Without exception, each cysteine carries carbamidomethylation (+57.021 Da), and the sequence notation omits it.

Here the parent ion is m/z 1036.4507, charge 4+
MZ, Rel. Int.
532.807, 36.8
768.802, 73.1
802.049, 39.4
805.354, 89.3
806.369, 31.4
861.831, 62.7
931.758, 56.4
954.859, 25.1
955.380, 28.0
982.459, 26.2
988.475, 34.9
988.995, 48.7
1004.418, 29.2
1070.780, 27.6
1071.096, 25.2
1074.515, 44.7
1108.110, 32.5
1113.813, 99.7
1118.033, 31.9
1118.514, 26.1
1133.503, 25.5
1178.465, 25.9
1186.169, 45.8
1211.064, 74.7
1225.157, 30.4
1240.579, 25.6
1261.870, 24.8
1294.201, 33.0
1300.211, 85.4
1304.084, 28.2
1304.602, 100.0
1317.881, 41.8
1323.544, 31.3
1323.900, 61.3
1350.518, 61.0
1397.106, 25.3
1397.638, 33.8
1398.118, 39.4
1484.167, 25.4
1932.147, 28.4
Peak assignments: {"532.81": "b10^2", "768.80": "y14^2", "805.35": "y7", "861.83": "y16^2", "931.76": "b26^3", "954.86": "y17^2", "988.48": "b18^2", "1074.52": "b20^2", "1118.03": "b21^2", "1178.47": "y10", "1211.06": "b22^2", "1304.08": "b24^2", "1323.54": "b37^3", "1350.52": "y12", "1397.11": "b26^2"}
Top candidate: RQVTPGPATRPGYSDYTQGDSWGEGEGDEDEGCDQVAR
Match probability: 0.90
Formula: C170H252N52O68S
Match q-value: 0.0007
Protein: ADP-ribosylation factor-like protein 6-interacting protein 6 (Arl6ip6, Q8BH07)
Species: Mus musculus
Precursor neutral mass: 4141.774 Da
Residues the ladder does not order: R1-R10, P11-Q18, G19-D20, G23-E24, G25-E26, G27-D28, E29-E31, G32-A37

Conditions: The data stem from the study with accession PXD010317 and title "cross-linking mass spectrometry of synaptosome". Organism(s): Mus musculus. Synaptosomes/microsomes isolated by sucrose-gradient centrifugation, cross-linked with 1 mM DSSO, reduced, alkylated, Lys-C/trypsin digested, SCX fractionated; C18 reversed-phase LC on Orbitrap with CID-MS2-MS3-ETD-MS2 acquisition. Sample details: run type: fraction series; strain: C57BL/6; material: cerebellum; extract: synaptosome fraction; treatment: DSSO cross-linking; fraction: SCX fraction 18. The peptides come from proteins digested with trypsin. Measured on LTQ Orbitrap Elite (CID).